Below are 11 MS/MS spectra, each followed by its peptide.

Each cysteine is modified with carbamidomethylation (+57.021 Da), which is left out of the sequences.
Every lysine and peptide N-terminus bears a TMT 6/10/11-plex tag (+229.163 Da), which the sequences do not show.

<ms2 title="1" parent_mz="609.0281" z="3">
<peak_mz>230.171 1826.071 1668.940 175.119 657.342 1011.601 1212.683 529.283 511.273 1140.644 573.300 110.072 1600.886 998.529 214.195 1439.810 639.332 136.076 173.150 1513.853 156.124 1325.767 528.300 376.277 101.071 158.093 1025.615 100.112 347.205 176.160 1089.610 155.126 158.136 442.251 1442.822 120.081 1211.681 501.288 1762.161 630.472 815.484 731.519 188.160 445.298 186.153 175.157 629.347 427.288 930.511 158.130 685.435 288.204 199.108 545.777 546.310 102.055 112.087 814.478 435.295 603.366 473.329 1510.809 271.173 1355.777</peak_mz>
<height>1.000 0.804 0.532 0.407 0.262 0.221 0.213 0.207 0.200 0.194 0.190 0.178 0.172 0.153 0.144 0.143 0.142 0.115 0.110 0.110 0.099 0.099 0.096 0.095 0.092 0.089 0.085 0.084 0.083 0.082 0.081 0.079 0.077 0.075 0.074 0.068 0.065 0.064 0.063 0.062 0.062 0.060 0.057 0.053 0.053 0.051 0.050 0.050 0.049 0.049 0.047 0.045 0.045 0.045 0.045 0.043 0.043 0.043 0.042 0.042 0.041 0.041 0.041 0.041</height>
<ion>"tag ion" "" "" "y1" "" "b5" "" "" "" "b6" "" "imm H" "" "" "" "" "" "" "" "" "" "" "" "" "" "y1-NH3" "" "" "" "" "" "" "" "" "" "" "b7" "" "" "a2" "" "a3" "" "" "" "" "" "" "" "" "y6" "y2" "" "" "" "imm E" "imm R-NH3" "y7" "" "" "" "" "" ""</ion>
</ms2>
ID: KATHDEAINVLR (0.90)
Precursor error: +0.1 ppm
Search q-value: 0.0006

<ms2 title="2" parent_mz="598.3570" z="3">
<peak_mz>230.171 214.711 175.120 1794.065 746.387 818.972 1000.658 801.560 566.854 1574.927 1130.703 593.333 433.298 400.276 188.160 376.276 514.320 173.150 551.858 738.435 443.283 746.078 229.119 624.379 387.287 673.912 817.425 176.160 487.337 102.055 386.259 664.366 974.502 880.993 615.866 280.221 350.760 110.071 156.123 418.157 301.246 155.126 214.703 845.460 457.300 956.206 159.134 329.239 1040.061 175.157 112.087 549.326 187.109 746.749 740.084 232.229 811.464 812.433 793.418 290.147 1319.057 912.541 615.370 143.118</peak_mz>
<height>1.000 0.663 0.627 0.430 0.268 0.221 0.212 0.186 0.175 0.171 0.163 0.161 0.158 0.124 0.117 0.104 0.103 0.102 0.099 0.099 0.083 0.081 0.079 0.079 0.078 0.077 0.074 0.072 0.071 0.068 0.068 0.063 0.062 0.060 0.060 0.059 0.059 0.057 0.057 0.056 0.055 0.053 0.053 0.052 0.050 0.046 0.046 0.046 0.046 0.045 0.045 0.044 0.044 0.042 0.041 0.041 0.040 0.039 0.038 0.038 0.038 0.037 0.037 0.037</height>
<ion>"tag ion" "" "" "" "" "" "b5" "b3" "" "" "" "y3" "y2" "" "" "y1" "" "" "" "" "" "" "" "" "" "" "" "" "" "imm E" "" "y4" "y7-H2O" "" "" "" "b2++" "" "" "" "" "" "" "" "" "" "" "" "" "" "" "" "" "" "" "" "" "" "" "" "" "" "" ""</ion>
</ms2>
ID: KLTAQEACGK (0.90)
Precursor error: +0.4 ppm
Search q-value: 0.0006

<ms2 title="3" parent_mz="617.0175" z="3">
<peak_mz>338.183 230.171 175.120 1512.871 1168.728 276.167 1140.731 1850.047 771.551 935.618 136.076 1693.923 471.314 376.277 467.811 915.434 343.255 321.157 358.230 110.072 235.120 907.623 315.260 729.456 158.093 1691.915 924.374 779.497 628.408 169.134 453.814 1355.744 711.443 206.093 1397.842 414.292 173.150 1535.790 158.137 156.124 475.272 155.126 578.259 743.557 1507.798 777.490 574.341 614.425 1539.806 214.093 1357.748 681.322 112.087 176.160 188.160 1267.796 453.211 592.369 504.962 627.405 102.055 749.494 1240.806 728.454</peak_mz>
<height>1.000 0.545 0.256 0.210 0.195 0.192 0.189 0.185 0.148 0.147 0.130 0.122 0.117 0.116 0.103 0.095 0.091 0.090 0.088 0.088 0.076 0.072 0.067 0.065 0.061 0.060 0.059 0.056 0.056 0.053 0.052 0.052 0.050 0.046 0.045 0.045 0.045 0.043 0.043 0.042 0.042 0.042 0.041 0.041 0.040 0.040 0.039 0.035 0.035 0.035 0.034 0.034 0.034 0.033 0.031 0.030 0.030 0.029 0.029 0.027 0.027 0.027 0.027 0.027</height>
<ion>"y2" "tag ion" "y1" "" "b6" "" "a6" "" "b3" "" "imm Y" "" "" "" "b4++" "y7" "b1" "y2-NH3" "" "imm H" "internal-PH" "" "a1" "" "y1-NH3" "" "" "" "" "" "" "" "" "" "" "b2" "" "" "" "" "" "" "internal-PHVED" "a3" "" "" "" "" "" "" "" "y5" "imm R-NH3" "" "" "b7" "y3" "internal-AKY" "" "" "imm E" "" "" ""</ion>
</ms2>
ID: IAKYPHVEDYR (0.99)
Precursor error: +0.4 ppm
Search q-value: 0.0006

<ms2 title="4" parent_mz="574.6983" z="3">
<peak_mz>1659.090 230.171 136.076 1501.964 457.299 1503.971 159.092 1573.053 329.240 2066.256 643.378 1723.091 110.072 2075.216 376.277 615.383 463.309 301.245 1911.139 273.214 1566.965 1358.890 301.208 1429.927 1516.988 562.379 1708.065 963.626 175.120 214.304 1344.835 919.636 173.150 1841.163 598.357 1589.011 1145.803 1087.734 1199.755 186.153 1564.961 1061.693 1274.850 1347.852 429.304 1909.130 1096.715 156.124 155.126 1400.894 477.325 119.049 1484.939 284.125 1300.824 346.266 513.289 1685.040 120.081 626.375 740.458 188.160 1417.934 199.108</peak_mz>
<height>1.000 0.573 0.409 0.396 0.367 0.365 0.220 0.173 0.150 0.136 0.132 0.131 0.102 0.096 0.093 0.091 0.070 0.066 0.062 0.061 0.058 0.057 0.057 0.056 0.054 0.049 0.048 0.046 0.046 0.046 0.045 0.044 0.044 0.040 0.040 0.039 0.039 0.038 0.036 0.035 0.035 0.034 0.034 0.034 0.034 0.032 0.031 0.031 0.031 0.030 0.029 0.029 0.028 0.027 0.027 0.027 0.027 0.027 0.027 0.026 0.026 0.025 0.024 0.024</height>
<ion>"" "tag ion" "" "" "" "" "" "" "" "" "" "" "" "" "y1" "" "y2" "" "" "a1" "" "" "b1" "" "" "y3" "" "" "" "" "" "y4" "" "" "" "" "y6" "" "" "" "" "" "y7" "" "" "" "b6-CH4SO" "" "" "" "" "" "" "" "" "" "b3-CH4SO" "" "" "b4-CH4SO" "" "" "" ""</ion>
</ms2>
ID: AM[Oxidation]ELLKVSK (0.90)
Precursor error: +0.1 ppm
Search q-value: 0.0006

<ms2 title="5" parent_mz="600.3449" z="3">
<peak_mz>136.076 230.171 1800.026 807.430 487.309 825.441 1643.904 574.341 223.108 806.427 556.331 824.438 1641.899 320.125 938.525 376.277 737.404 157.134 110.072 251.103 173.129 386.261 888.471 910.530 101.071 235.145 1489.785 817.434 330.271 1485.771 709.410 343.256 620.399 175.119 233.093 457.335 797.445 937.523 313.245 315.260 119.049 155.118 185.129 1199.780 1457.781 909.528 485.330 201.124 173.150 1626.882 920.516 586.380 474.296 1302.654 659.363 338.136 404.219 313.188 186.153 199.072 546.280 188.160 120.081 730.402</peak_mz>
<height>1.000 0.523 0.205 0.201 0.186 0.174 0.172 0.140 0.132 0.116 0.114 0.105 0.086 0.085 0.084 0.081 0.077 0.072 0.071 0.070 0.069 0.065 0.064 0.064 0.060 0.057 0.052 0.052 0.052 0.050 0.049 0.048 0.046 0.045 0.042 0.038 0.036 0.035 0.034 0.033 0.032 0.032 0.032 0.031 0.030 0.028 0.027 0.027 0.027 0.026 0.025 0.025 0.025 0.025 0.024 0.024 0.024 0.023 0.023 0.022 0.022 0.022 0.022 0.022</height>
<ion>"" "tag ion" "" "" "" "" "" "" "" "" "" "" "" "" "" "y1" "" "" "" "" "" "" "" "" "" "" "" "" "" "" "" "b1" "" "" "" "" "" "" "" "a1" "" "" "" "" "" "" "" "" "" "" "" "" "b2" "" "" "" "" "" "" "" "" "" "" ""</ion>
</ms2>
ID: LMMSKENMK (0.90)
Precursor error: +0.3 ppm
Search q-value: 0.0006

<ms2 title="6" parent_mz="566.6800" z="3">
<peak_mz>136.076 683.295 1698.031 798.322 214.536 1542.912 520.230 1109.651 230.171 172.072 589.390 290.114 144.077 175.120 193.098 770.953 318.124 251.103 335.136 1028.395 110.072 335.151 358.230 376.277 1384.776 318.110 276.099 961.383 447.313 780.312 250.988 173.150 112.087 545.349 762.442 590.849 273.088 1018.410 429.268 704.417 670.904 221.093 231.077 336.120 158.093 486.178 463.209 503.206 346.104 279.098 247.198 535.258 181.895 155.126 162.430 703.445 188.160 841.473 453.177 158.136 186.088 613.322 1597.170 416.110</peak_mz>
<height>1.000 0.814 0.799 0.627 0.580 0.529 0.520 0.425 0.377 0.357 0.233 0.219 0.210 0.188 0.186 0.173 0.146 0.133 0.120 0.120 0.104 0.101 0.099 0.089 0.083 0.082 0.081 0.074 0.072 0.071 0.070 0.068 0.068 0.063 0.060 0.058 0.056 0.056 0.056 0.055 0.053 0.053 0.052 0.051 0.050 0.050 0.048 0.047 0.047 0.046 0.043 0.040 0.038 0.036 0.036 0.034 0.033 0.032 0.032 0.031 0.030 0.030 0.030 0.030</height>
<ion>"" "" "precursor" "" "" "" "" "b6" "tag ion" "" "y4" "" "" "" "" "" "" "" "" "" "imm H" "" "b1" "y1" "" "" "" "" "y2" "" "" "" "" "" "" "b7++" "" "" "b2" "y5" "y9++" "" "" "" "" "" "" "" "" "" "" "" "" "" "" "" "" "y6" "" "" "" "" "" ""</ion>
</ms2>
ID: QAAKHDAAAK (0.90)
Precursor error: -0.7 ppm
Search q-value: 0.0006

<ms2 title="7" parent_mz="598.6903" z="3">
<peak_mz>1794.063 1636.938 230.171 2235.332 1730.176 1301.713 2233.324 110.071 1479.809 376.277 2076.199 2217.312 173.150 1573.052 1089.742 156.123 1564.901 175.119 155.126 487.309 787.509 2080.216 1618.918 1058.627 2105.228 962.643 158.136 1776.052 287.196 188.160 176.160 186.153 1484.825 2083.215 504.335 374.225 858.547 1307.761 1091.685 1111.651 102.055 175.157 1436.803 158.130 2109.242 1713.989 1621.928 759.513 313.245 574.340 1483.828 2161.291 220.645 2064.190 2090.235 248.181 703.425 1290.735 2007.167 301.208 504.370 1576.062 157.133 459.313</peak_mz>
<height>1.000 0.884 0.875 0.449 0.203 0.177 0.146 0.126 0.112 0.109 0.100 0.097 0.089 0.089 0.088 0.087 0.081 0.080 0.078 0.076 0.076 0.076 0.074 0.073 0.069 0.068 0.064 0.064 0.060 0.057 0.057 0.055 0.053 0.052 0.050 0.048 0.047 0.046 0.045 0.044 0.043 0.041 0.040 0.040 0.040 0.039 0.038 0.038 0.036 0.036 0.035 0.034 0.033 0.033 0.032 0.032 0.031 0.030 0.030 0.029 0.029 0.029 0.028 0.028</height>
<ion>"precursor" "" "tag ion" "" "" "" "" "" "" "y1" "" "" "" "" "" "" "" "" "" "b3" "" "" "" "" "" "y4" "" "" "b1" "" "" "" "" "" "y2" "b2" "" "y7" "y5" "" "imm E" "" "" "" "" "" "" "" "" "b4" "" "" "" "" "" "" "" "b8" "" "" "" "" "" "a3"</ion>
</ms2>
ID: GSISEETKQK (0.90)
Precursor error: -0.7 ppm
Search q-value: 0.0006

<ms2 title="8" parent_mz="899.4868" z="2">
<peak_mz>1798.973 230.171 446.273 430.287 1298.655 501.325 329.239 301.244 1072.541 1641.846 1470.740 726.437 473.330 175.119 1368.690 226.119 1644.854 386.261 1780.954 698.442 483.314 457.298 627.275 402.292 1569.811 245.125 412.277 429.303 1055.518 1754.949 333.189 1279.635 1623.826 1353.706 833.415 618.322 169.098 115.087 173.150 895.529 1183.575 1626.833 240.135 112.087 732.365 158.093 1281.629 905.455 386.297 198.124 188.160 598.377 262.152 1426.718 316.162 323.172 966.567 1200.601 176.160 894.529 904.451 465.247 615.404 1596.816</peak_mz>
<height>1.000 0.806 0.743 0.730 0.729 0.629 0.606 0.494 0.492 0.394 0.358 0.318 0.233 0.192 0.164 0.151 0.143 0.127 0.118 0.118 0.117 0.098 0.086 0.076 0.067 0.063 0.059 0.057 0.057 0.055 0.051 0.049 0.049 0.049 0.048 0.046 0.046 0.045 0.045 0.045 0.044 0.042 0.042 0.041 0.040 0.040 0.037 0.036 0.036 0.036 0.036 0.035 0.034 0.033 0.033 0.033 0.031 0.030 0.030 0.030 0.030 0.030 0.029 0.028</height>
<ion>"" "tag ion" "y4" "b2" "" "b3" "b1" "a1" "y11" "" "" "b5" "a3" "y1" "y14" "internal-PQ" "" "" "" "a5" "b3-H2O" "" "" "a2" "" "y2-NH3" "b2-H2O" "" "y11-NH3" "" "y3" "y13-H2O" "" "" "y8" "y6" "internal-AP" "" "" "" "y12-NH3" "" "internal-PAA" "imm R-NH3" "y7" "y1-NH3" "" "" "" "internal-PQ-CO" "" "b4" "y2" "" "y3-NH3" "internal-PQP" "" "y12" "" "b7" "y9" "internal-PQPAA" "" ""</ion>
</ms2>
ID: VTAPQPAATNGDLASR (0.99)
Precursor error: +0.4 ppm
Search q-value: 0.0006

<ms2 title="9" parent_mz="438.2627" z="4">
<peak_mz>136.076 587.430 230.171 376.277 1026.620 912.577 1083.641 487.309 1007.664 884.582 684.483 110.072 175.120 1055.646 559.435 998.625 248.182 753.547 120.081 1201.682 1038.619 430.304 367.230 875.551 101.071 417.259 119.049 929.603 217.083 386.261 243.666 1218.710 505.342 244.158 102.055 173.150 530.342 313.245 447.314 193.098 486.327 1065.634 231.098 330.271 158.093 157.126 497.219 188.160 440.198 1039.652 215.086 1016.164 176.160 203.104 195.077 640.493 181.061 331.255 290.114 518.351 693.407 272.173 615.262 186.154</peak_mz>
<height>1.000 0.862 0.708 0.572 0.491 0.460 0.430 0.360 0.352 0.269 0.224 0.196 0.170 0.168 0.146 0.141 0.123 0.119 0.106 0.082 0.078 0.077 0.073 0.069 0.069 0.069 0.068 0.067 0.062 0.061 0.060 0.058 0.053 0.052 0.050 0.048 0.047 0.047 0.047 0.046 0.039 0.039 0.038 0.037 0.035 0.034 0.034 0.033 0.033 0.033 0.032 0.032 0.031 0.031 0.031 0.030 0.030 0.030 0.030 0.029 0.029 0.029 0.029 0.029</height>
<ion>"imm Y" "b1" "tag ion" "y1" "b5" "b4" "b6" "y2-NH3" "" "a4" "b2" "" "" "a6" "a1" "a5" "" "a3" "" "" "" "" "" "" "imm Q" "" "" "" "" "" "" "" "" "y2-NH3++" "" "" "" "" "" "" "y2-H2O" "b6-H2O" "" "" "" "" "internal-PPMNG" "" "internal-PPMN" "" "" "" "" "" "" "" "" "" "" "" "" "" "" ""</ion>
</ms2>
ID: KPPMNGYQK (0.99)
Precursor error: +0.1 ppm
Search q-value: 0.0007

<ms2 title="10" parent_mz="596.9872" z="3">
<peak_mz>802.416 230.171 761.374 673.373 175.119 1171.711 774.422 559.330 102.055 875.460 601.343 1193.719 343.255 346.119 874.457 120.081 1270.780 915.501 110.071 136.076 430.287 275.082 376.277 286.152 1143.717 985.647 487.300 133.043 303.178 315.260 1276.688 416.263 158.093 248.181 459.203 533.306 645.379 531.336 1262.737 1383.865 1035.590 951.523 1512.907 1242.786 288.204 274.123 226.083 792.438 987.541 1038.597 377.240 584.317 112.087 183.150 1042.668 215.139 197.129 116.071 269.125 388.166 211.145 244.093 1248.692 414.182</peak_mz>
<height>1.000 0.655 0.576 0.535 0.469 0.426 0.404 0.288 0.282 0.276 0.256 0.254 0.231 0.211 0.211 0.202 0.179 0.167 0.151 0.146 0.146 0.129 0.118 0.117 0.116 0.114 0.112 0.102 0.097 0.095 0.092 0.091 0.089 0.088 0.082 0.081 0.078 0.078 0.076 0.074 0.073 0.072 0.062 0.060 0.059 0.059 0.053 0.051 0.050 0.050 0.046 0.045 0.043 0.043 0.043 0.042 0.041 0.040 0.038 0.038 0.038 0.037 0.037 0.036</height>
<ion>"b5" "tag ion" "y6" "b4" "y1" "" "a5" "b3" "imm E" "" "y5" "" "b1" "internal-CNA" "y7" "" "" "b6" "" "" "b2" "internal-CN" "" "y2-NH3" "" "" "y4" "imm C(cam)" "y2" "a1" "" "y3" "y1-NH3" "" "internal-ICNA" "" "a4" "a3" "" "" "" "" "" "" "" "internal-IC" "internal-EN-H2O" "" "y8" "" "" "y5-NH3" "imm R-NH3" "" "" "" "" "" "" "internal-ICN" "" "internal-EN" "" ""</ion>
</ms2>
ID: LSENEIICNALQR (0.99)
Precursor error: -0.3 ppm
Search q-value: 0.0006

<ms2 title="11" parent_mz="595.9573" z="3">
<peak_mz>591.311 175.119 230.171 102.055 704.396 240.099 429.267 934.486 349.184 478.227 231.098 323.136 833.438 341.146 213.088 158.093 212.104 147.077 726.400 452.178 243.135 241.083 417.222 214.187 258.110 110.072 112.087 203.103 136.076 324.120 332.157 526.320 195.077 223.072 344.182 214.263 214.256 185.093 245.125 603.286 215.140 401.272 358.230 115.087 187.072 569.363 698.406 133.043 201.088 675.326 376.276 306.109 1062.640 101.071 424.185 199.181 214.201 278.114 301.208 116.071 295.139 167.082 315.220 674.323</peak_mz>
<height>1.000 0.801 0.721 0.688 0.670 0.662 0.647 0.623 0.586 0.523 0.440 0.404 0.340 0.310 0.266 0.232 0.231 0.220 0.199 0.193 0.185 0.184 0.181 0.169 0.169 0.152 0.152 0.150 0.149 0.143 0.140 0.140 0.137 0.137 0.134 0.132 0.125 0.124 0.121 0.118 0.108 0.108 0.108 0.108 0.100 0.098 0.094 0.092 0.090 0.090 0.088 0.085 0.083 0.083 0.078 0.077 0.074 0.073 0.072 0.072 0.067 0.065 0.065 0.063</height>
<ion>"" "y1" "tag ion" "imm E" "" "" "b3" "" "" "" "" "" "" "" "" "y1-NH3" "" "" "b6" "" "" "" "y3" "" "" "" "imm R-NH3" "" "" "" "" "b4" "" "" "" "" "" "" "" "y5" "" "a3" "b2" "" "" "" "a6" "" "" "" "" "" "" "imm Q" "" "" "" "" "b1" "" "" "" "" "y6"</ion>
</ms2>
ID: AGAPAEEGAEAADNQR (0.99)
Precursor error: +0.5 ppm
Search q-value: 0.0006

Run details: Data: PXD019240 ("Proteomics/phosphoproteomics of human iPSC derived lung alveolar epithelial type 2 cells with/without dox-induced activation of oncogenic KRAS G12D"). The sample comes from Homo sapiens. The proteins were cleaved with trypsin. The spectra were recorded on Q Exactive HF-X. The peak lists were processed by MaxQuant, which moves fragments of known charge to their 1+ m/z.